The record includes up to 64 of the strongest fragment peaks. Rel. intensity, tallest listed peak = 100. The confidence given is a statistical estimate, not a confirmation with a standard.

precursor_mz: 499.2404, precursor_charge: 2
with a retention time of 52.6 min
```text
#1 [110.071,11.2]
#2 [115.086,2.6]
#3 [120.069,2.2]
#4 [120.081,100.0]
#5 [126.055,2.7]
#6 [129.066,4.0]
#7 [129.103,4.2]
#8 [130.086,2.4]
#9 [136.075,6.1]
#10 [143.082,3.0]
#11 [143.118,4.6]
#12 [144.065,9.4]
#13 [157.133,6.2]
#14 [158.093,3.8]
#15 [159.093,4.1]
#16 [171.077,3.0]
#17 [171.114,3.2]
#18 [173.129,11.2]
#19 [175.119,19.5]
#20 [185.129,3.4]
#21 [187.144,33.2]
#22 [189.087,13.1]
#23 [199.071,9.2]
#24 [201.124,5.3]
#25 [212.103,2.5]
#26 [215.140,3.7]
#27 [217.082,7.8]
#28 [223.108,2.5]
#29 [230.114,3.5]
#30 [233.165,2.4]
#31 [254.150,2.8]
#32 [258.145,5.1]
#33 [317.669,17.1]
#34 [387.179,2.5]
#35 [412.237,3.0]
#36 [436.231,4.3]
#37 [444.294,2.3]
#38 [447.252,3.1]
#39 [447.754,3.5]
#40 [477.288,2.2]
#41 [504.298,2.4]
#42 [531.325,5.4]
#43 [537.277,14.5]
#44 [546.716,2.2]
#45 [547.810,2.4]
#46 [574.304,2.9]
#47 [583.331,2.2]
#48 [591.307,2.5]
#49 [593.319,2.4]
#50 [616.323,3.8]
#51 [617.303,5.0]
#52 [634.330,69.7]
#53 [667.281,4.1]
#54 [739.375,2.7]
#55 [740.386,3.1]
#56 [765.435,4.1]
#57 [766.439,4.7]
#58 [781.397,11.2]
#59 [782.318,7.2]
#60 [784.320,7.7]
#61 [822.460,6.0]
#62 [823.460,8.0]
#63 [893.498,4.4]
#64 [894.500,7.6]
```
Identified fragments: [(175.12, "y1 +R"), (436.23, "y3 +NF"), (537.28, "y4 +T"), (634.33, "y5 +P"), (317.67, "y5++"), (781.40, "y6 +F"), (217.08, "b2 +DT"), (158.09, "y1-NH3"), (616.32, "y5-H2O"), (617.30, "y5-NH3"), (199.07, "b2-H2O"), (189.09, "a2"), (120.08, "imm F")]
Assignment: DTFPTNFR
Conf.: 99%
Mods: none
Elemental formula: C45H64N12O14
Monoisotopic mass: 996.4665 Da
Backbone bonds with an ion: 5 of 7
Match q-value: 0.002
Source protein: Plasma serine protease inhibitor (SERPINA5, P05154)
Protein positions: 156-163
Organism: Homo sapiens
Neutral mass: 996.466 Da
Stretches of unproven order: D1-T2, N6-F7

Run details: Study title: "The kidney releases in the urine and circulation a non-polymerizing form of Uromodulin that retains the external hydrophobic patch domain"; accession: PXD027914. The sample was obtained from Homo sapiens. Recorded for this sample: material: urine; method: Orbitrap Exploris 480, FAIMS 3 compensation voltages, 180 min gradient. Proteins were cut into peptides with trypsin. The experiment used HCD for fragmentation.